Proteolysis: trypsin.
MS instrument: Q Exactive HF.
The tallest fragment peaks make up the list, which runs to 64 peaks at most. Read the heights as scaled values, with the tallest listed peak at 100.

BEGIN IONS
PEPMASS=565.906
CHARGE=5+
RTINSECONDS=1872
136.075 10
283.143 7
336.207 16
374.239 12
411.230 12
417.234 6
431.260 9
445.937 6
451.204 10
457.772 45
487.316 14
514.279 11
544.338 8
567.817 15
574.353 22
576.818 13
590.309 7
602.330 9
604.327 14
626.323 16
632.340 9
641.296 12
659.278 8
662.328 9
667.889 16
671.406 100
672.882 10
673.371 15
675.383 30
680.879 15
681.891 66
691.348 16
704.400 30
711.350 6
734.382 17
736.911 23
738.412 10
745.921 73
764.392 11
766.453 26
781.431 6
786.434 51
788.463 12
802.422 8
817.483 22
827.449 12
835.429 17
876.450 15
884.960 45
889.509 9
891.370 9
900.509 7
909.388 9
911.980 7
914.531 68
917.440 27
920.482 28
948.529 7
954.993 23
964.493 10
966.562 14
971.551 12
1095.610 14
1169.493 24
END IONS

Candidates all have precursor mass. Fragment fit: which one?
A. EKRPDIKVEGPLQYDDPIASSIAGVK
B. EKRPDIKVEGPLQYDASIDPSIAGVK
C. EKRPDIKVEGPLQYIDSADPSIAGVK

Candidate B.

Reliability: 99%
Identified fragments: 374.239 -> y4, 487.316 -> y5, 574.353 -> y6, 671.406 -> y7, 336.207 -> y7²⁺, 786.434 -> y8, 626.323 -> b5, 966.562 -> b8, 1095.610 -> b9, 576.818 -> b10²⁺, 417.234 -> b11³⁺, 681.891 -> b12²⁺, 745.921 -> b13²⁺, 827.449 -> b14²⁺, 884.960 -> b15²⁺, 590.309 -> b15³⁺, 920.482 -> b16²⁺, 567.817 -> b10-H2O²⁺, 672.882 -> b12-H2O²⁺, 673.371 -> b12-NH3²⁺, 736.911 -> b13-H2O²⁺, 876.450 -> b15-NH3²⁺, 954.993 -> b17-H2O²⁺, 136.075 -> imm. Y